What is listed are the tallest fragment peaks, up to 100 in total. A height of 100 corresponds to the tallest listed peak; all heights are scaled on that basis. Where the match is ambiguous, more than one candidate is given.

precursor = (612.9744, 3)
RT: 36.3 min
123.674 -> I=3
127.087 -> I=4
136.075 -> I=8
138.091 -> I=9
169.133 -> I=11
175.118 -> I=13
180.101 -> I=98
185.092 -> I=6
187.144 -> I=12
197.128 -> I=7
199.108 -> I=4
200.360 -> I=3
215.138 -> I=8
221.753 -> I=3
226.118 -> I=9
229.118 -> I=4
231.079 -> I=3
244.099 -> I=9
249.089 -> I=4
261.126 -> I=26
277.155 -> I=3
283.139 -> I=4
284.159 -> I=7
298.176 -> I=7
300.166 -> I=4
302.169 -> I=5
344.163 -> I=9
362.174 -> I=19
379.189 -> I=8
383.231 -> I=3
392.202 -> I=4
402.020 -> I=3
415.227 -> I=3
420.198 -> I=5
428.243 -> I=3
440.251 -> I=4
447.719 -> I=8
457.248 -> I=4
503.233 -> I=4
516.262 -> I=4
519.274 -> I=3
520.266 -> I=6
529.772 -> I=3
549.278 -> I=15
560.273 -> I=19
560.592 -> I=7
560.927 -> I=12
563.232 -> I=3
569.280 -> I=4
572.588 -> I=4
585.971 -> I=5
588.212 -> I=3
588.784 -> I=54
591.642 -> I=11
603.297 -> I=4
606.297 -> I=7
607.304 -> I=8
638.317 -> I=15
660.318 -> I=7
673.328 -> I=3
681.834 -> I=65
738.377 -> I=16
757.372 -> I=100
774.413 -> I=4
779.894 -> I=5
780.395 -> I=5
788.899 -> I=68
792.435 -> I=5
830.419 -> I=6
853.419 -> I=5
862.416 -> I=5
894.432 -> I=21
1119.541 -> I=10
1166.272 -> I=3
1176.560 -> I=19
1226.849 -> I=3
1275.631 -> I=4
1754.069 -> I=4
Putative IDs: {"LM[Oxidation]TLSVGPQHPGSGHFR": 0.99}
Molecular formula: C80H125N25O23S
Theoretical neutral mass: 1835.9101 Da
Error: -4.7 ppm
Cleavages seen: 13 of 16
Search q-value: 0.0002
Protein match: NADH-quinone oxidoreductase subunit D (nuoD, A0A060HPD0)
Order not shown by the fragments: P8-Q9, G14-F16
Marked peaks:
  175.118 y1
  187.144 internal TL-28
  197.128 b2-64
  215.138 internal TL
  226.118 internal PQ
  231.079 internal M[Oxidation]T-18
  249.089 internal M[Oxidation]T
  261.126 b2
  283.139 internal GPQ
  284.159 internal TLS-18
  298.176 b3-64
  302.169 internal TLS
  344.163 b3-18
  362.174 b3
  379.189 y7(2+)
  420.198 internal GPQH
  447.719 y8(2+)
  457.248 b4-18
  503.233 y9-17(2+)
  516.262 y4
  560.273 y10(2+)
  588.784 y11(2+)
  591.642 parent-64(3+)
  603.297 y5
  607.304 parent-17(3+)
  638.317 y12(2+)
  660.318 y6
  681.834 y13(2+)
  738.377 y14(2+)
  757.372 y7
  779.894 y15-18(2+)
  780.395 y15-18(2+) isotope
  788.899 y15(2+)
  830.419 y16-64(2+)
  853.419 y16-18(2+)
  862.416 y16(2+)
  894.432 y8
  1119.541 y10
  1176.560 y11
  1275.631 y12

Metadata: Taxon: Nitrososphaera viennensis EN76. Conditions of this sample: strain: EN76; material: membrane protein complex (ammonia monooxygenase band); treatment: DSSO cross-linking; medium: freshwater medium with ammonium chloride and pyruvate, continuous culture; extract: DDM membrane extract, BN-PAGE band 7. Peptides were generated by digestion with trypsin. Fragmentation: HCD; instrument: Q Exactive HF.